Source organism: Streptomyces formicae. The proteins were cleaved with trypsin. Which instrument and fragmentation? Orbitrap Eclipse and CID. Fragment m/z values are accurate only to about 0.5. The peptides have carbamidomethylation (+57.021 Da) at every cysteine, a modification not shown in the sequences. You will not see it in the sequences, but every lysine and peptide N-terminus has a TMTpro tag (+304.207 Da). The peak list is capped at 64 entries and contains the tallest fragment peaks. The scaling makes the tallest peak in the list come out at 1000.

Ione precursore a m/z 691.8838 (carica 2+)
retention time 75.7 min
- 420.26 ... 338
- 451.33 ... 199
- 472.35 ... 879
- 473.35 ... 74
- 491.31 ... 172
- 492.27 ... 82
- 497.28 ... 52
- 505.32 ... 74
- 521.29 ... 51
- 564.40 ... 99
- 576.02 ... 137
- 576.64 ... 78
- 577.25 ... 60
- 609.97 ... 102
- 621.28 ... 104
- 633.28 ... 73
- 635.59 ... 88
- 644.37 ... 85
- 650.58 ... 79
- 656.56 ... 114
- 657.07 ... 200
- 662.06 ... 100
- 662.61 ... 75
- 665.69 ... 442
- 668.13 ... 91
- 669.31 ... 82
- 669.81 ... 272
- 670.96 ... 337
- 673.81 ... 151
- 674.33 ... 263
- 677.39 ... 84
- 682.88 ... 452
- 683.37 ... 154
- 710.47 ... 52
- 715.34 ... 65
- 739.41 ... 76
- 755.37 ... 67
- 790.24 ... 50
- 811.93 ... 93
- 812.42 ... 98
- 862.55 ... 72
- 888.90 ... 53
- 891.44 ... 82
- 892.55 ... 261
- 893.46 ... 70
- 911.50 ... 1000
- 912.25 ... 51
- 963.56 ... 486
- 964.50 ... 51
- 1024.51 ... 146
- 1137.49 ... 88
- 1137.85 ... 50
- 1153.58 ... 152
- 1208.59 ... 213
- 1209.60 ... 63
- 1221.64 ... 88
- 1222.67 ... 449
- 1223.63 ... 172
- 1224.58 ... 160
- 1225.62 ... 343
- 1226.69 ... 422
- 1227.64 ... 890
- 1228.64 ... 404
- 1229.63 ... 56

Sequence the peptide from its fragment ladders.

Precursor m/z 691.8838, charge 2+, neutral mass 1381.753 Da.

y series, read from the C-terminus, beginning at water plus a proton (19.018):
y 472.35: +453.33 = a stretch that the mass alone does not identify
y 644.37: +172.02 = a gap consistent with A + T, or D + G
y 715.34: +70.97 = A
y 862.55: +147.21 = F
y 963.56: +101.01 = T
Subtracting the last y ion from MH+: 419.20 = D with the terminal +304.21

b ladder (N-terminus first), start = proton (1.007):
b1 420.26: +419.25 = D with the terminal +304.21
b2 521.29: +101.03 = T
b4 739.41: +218.12 = a gap consistent with A + F, or A + M(+15.99), or M + S
b6 911.50: +172.09 = a gap consistent with A + T, or D + G
b7 1024.51: +113.01 = L/I
b8 1137.49: +112.98 = L/I
b9 1208.59: +71.10 = A
MH+ minus water minus the last b ion: 156.16 = R

Partial sequence: DTFA[172.09]LLAR. L = Leu or Ile.

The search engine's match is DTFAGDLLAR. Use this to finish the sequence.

172.09 Da is GD, whose residues add up to 172.048.
Calculated mass 1381.753 Da; observed 1381.753 Da.

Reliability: 99%
Fragment assignments:
y4	472.35
y6 +GD	644.37
y7 +A	715.34
y8 +F	862.55
y9 +T	963.56
b1 +D	420.26
b2 +T	521.29
b4 +FA	739.41
b6 +GD	911.50
b7 +L	1024.51
b8 +L	1137.49
b9 +A	1208.59
precursor-18(2+)	682.88
y4 isotope	473.35
y9 isotope	964.50
b9 isotope	1209.60